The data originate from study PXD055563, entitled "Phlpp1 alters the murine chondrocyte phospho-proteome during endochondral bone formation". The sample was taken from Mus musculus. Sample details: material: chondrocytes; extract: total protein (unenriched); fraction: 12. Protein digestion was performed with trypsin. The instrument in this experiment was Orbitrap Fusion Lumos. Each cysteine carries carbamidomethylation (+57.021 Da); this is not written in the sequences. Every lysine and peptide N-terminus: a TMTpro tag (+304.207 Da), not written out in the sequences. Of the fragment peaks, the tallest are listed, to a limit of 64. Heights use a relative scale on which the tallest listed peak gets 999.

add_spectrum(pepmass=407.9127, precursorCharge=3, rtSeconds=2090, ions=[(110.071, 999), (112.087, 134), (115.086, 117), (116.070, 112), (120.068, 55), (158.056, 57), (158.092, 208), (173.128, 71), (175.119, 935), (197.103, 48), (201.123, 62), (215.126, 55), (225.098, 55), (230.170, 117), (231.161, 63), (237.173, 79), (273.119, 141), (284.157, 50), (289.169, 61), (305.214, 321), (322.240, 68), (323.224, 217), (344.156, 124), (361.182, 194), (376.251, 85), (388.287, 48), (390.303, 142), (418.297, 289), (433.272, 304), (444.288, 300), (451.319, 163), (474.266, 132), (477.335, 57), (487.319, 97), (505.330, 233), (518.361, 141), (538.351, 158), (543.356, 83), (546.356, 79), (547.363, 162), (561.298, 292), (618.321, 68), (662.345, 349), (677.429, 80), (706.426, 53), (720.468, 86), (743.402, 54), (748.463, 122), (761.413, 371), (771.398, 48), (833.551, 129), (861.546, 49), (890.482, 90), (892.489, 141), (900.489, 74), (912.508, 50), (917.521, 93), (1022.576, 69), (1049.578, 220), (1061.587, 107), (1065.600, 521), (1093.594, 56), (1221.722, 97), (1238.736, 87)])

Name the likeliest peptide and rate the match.
- RVTSIADR: 0.99

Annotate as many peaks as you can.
{"112.087": "immonium R-17", "158.092": "y1-17", "175.119": "y1", "231.161": "b1^2", "273.119": "y2-17", "305.214": "whole tag", "344.156": "y3-17", "361.182": "y3", "474.266": "y4", "543.356": "b2-17", "561.298": "y5", "662.345": "y6", "720.468": "a4", "743.402": "y7-18", "748.463": "b4", "761.413": "y7", "833.551": "a5", "861.546": "b5", "1221.722": "prec"}